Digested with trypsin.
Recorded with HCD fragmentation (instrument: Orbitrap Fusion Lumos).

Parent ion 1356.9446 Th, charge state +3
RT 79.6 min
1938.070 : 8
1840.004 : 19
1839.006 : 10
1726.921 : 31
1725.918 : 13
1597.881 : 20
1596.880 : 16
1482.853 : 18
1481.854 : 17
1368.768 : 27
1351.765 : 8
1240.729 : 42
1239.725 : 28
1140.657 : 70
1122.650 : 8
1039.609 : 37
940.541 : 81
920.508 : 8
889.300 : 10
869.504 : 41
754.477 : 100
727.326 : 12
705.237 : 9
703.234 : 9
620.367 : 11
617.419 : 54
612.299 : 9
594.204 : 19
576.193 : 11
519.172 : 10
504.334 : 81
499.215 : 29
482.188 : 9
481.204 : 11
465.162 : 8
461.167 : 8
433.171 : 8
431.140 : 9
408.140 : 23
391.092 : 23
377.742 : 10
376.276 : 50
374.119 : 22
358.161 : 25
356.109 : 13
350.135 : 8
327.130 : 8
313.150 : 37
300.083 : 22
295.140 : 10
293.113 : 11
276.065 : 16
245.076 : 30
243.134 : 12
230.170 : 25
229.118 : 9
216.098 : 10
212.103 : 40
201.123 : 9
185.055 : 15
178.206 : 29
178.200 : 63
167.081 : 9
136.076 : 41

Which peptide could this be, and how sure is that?
DC(+57.02)DPNTGEIDEEGYEDEYVLEDLEVTVADHIQK(+229.16) 0.99

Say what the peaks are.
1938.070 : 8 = y(15)
1840.004 : 19 = y(14) 13C
1839.006 : 10 = y(14)
1726.921 : 31 = n/a
1725.918 : 13 = y(13)
1597.881 : 20 = y(12) 13C
1596.880 : 16 = y(12)
1482.853 : 18 = y(11) 13C
1481.854 : 17 = y(11)
1368.768 : 27 = y(10)
1351.765 : 8 = n/a
1240.729 : 42 = y(9) 13C
1239.725 : 28 = y(9)
1140.657 : 70 = y(8)
1122.650 : 8 = y(8)-18
1039.609 : 37 = y(7)
940.541 : 81 = y(6)
920.508 : 8 = n/a
889.300 : 10 = b(8)
869.504 : 41 = y(5)
754.477 : 100 = y(4)
727.326 : 12 = n/a
705.237 : 9 = n/a
703.234 : 9 = b(6)
620.367 : 11 = y(9)^2+
617.419 : 54 = y(3)
612.299 : 9 = int. PNTGEI
594.204 : 19 = n/a
576.193 : 11 = n/a
519.172 : 10 = n/a
504.334 : 81 = y(2)
499.215 : 29 = int. PNTGE
482.188 : 9 = n/a
481.204 : 11 = n/a
465.162 : 8 = int. GYED
461.167 : 8 = n/a
433.171 : 8 = n/a
431.140 : 9 = int. DEEG
408.140 : 23 = int. YED
391.092 : 23 = b(3)
377.742 : 10 = y(4)^2+
376.276 : 50 = y(1)
374.119 : 22 = int. DEE
358.161 : 25 = int. EID
356.109 : 13 = int. DEE-18
350.135 : 8 = int. EGY
327.130 : 8 = int. DPN
313.150 : 37 = int. PNT
300.083 : 22 = n/a
295.140 : 10 = int. PNT-18
293.113 : 11 = int. YE
276.065 : 16 = b(2)
245.076 : 30 = int. DE
243.134 : 12 = int. EI
230.170 : 25 = intact tag
229.118 : 9 = int. ID
216.098 : 10 = int. NT
212.103 : 40 = int. PN
201.123 : 9 = int. VT
185.055 : 15 = n/a
178.206 : 29 = n/a
178.200 : 63 = n/a
167.081 : 9 = n/a
136.076 : 41 = immonium Y

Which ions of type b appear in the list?
b2, b3, b6 and b8.

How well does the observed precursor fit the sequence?
Theoretical m/z 1356.9458; mass error -0.9 ppm.

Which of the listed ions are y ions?
y1, y2, y3, y4, y5, y6, y7, y8, y9, y10, y11, y12, y13, y14 and y15.